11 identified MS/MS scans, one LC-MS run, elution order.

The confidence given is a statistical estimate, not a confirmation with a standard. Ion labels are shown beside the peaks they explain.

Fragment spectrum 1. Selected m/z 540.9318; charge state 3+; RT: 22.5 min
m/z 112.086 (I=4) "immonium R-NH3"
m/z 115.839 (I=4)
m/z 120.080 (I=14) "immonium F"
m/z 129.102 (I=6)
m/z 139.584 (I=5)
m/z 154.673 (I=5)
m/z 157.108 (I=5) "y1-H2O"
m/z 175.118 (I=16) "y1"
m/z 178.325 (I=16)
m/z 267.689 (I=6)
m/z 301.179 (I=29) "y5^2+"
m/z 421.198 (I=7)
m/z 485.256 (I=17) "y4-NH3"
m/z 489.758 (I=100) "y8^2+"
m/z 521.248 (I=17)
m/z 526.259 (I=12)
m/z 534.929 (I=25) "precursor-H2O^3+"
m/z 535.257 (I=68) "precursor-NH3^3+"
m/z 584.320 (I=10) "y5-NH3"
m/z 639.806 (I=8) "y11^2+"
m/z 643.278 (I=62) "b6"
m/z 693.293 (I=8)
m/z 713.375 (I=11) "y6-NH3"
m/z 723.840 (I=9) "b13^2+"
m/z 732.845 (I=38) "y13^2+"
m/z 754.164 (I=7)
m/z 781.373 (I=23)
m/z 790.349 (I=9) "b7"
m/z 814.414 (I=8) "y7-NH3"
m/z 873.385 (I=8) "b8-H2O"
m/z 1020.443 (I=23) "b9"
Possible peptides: {"RGEGQDFTEVGNRR": "90%"}

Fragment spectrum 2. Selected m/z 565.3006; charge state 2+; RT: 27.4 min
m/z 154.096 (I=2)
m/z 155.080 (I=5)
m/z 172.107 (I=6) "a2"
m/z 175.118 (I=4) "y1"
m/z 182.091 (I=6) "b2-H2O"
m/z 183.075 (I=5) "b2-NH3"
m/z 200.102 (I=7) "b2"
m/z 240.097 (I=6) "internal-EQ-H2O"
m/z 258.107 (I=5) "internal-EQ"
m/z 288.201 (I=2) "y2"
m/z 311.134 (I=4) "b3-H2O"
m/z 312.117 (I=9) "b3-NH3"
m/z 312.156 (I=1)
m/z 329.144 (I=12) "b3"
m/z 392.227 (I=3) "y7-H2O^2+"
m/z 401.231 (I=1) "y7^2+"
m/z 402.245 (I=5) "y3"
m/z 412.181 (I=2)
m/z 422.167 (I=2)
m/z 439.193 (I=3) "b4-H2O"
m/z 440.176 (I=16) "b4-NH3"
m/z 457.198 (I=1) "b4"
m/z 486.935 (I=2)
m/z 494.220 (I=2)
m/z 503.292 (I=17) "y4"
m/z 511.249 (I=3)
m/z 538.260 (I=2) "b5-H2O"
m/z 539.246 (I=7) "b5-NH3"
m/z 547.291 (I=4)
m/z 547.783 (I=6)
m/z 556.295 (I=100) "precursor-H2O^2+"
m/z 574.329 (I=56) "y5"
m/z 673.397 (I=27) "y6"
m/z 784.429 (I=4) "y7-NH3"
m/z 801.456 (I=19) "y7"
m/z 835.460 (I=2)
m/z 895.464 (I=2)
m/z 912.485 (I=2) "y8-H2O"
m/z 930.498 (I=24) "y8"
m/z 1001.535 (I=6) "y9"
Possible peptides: {"QAEQVATNLR": "99%"}

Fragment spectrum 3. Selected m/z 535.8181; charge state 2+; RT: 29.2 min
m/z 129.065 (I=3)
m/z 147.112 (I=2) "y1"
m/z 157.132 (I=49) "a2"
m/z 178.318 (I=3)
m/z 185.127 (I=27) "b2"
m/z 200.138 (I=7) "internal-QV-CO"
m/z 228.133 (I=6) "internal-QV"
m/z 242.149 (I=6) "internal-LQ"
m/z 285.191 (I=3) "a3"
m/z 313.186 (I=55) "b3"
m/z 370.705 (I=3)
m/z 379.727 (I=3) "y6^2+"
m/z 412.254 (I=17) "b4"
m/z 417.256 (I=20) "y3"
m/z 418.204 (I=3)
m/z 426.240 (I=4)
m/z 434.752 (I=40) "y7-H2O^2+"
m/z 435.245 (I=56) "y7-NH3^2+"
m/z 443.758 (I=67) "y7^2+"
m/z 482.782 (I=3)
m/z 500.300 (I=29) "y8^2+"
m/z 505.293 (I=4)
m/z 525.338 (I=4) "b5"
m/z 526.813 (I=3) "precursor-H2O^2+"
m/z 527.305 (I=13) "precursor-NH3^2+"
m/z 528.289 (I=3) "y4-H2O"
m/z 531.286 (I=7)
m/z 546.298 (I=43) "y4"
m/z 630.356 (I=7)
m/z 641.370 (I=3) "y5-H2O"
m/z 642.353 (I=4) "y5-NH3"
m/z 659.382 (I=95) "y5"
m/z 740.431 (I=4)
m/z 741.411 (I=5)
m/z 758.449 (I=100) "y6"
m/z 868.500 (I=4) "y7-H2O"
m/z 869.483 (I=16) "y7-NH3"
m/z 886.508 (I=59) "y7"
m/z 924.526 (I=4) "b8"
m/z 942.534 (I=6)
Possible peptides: {"ALQVLENRK": "99%"}

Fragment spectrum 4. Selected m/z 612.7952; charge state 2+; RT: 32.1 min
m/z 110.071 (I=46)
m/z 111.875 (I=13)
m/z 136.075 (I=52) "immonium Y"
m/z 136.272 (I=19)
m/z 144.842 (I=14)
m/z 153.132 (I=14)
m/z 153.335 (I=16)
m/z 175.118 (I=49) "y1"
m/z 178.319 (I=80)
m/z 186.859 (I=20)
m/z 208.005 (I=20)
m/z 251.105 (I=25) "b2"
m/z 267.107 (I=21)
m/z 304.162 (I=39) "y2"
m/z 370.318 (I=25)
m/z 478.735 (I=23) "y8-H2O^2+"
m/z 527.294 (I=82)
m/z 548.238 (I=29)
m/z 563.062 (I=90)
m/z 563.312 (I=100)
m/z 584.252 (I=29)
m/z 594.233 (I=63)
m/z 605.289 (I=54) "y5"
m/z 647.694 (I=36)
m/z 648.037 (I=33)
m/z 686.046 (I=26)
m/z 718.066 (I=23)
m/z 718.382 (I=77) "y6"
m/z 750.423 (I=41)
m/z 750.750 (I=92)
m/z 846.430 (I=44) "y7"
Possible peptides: {"YSQQLSVDER": "99%"}

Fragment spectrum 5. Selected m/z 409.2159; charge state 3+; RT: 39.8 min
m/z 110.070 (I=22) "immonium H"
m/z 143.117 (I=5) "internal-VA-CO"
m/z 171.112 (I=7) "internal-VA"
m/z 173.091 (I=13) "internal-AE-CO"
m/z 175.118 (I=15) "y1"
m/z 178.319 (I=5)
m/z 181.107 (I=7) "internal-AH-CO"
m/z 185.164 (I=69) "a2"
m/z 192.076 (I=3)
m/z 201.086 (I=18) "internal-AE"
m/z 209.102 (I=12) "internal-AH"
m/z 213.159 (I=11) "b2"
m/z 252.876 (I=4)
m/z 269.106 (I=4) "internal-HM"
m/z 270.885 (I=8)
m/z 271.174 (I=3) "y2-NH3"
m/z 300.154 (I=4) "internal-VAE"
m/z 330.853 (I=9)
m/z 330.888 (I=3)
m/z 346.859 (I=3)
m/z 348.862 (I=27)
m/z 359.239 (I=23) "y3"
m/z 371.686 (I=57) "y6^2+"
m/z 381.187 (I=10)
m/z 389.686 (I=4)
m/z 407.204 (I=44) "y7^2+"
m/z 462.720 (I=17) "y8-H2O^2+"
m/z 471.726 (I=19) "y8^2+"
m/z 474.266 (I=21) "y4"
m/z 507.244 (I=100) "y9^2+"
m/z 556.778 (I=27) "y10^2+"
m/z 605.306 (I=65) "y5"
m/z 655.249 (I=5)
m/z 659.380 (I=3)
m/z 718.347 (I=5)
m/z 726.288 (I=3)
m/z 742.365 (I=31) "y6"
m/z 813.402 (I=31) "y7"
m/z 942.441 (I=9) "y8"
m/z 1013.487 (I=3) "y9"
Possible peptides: {"LVAEAHMDALR": "99%"}

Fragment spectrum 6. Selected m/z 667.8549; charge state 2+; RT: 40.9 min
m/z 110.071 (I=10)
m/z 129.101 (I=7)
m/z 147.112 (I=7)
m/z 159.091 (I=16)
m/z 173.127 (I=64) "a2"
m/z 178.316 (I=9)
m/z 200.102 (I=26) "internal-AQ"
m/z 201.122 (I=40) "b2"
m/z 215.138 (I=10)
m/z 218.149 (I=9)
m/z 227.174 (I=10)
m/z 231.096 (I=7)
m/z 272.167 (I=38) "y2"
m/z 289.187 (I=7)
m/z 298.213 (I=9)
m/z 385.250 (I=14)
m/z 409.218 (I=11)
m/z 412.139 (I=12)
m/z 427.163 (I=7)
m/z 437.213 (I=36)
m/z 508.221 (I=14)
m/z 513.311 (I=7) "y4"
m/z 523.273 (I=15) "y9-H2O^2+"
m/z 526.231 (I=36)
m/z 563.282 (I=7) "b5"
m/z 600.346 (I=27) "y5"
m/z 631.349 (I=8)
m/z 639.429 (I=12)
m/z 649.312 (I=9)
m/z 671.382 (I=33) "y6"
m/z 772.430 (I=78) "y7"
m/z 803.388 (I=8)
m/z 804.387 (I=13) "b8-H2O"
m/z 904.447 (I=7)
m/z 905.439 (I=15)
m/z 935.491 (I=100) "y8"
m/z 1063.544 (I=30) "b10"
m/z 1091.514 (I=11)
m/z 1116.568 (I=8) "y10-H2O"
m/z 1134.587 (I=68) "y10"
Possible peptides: {"TVAQYTASQIPR": "99%"}

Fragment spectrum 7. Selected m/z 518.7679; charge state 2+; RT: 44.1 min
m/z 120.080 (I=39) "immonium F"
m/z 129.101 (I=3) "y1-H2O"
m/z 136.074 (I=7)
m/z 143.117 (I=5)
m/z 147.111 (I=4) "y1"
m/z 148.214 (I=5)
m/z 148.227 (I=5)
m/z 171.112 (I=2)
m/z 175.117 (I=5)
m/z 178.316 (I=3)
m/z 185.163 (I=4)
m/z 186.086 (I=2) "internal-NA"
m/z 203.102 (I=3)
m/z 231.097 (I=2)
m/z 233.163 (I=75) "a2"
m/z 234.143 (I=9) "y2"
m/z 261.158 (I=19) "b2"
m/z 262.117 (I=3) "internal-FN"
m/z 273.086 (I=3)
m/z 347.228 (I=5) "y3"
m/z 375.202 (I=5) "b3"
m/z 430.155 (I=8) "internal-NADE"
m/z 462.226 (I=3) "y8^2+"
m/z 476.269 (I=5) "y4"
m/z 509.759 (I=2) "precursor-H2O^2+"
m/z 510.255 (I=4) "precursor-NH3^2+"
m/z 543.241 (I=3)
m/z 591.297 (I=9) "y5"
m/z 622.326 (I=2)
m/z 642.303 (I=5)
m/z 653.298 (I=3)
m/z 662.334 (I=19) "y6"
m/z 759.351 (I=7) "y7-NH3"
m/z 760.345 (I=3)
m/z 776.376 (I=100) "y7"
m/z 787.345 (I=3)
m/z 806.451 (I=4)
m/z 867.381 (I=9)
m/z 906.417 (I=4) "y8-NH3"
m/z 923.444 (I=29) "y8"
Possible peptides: {"LFNADEISK": "99%"}

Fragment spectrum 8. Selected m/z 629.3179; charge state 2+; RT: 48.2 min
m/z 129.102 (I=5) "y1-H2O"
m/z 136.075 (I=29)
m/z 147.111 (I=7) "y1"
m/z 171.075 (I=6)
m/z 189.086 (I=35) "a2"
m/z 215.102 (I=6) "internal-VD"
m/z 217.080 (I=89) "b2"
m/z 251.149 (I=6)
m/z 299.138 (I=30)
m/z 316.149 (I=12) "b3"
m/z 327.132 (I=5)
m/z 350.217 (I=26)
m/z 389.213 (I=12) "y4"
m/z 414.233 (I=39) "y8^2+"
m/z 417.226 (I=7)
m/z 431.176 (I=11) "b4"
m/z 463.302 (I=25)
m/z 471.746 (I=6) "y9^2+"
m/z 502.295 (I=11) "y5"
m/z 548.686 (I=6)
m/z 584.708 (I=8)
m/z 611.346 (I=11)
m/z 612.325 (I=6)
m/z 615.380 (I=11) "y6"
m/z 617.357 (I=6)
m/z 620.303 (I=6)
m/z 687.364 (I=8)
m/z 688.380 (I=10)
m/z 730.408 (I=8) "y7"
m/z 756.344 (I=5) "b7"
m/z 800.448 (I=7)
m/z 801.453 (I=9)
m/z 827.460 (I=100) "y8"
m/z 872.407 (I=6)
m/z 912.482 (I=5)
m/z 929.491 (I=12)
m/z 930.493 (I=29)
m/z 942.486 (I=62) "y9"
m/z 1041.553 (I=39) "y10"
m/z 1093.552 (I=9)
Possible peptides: {"SEVDPDIINAGK": "99%"}

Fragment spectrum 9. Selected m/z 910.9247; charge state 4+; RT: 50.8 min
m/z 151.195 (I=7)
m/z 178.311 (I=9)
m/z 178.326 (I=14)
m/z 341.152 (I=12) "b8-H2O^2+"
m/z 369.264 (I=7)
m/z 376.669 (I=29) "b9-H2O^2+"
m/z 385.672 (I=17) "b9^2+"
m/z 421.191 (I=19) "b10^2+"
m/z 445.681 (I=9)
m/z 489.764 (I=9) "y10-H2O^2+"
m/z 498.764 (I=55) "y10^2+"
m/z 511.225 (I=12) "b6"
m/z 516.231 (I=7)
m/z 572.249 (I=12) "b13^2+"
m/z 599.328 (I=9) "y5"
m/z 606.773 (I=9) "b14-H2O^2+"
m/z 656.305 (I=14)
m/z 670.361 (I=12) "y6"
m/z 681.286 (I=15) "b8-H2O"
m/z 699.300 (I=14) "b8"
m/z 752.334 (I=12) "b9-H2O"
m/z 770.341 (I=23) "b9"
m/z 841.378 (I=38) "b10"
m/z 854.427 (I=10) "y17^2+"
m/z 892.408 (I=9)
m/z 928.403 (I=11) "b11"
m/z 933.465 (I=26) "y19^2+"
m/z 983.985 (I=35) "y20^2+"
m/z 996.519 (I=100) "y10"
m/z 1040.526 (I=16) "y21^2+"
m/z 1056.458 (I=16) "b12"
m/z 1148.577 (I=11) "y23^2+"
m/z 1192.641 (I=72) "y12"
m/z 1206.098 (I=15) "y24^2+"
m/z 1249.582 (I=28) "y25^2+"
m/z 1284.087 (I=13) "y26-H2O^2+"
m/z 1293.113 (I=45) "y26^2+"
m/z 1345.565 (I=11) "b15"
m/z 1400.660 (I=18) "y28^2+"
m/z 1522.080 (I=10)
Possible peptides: {"HASSGASTAASQSSDSEITGTGWNSAPVPGTAASSIHR": "90%"}

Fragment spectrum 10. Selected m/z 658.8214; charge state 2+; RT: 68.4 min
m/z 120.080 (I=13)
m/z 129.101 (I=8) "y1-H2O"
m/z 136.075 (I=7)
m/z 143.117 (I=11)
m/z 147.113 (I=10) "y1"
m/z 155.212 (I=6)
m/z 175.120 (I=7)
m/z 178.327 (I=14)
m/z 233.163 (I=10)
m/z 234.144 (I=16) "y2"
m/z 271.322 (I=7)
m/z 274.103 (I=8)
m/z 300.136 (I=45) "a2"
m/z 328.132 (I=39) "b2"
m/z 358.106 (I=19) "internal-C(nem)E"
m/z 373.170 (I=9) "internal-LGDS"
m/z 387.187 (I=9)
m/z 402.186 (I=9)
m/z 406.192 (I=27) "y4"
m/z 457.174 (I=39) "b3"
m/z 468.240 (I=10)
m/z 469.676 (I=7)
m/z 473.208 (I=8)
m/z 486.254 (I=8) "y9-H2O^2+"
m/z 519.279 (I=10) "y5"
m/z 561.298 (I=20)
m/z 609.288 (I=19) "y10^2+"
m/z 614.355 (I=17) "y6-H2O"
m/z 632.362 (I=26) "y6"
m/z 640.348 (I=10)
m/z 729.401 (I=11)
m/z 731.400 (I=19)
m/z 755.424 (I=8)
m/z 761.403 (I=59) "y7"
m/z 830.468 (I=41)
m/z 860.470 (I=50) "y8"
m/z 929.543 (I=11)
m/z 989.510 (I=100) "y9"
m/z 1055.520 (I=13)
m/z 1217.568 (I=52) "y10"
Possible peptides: {"VC(nem)EVELLGDSK": "99%"}

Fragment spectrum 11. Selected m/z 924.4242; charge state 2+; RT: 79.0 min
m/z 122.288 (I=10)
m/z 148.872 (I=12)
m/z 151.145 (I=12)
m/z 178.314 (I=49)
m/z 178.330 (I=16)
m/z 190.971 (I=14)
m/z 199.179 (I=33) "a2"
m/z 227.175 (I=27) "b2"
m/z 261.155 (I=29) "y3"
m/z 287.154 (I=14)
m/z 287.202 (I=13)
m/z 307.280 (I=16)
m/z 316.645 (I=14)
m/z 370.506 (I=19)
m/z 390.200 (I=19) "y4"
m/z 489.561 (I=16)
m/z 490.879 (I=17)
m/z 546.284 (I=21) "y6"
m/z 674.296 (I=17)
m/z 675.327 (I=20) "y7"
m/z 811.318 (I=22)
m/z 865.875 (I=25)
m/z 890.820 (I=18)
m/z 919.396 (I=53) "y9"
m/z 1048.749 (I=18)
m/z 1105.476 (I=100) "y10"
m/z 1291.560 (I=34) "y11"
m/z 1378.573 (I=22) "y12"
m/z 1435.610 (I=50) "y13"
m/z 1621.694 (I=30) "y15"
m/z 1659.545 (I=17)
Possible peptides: {"LLGEGSWWDEEGVEGGK": "99%"}

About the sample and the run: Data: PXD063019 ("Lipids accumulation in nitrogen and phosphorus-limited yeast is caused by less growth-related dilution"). Organisms in this study: Yarrowia lipolytica and Rhodotorula toruloides. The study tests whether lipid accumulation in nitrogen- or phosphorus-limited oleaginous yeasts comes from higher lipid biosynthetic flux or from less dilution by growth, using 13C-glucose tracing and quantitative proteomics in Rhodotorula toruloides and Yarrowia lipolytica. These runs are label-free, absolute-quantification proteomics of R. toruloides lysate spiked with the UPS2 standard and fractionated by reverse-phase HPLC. The sample: strain: IFO0880; material: cells; method: label-free data-dependent acquisition, Orbitrap Fusion Lumos. Proteins were subjected to digestion with trypsin. Spectra were acquired by HCD fragmentation.